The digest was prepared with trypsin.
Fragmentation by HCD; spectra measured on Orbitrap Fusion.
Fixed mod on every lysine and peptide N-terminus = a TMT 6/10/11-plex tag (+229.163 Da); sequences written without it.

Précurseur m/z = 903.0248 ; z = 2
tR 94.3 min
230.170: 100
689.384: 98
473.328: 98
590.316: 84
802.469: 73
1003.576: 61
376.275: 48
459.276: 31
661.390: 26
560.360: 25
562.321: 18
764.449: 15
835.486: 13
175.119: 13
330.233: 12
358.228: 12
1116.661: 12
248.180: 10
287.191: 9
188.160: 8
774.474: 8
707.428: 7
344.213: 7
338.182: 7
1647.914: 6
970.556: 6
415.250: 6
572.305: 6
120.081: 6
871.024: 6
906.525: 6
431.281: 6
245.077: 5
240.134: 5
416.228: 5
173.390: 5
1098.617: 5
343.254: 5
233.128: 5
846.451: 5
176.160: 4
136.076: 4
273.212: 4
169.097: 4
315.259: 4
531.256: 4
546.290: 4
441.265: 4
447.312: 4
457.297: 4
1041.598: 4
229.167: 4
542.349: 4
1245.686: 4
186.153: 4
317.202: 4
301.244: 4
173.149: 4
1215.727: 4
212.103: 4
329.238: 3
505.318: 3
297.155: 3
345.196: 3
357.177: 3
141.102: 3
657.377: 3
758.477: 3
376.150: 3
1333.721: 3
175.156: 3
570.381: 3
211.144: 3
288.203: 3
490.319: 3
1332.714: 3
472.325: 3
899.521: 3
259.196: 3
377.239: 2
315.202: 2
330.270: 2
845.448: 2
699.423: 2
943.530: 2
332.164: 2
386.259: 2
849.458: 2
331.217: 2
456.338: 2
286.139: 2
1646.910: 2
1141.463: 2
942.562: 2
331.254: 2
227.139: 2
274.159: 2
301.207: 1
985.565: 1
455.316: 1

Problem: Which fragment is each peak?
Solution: 376.275 [y1 +K] | 473.328 [y2 +P] | 560.360 [y3 +S] | 707.428 [y4 +F] | 764.449 [y5 +G] | 835.486 [y6 +A] | 906.525 [y7 +A] | 1003.576 [y8 +P] | 1116.661 [y9 +L] | 1215.727 [y10 +V] | 287.191 [b1 +G] | 358.228 [b2 +A] | 459.276 [b3 +T] | 590.316 [b4 +M] | 689.384 [b5 +V] | 802.469 [b6 +L] | 899.521 [b7 +P] | 970.556 [b8 +A] | 1041.598 [b9 +A] | 1098.617 [b10 +G] | 1245.686 [b11 +F] | 1332.714 [b12 +S] | 455.316 [y2-H2O] | 542.349 [y3-H2O] | 985.565 [y8-H2O] | 441.265 [b3-H2O] | 572.305 [b4-H2O] | 259.196 [a1] | 330.233 [a2] | 431.281 [a3] | 562.321 [a4] | 661.390 [a5] | 774.474 [a6] | 942.562 [a8] | 141.102 [int(PA-CO)] | 169.097 [int(PA)] | 211.144 [int(LP)] | 240.134 [int(PAA)] | 297.155 [int(PAAG)] | 332.164 [int(TMV)] | 531.256 [int(PAAGFS)] | 120.081 [immonium F] | 230.170 [tag ion] | 1333.721 [b12 13C]

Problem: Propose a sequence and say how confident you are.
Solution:
1. GATMVLPAAGFSPK: 0.99

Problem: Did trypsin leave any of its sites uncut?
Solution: Missed sites: 0.

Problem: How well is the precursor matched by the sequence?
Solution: The theoretical m/z is 903.0234, which gives an error of +1.5 ppm.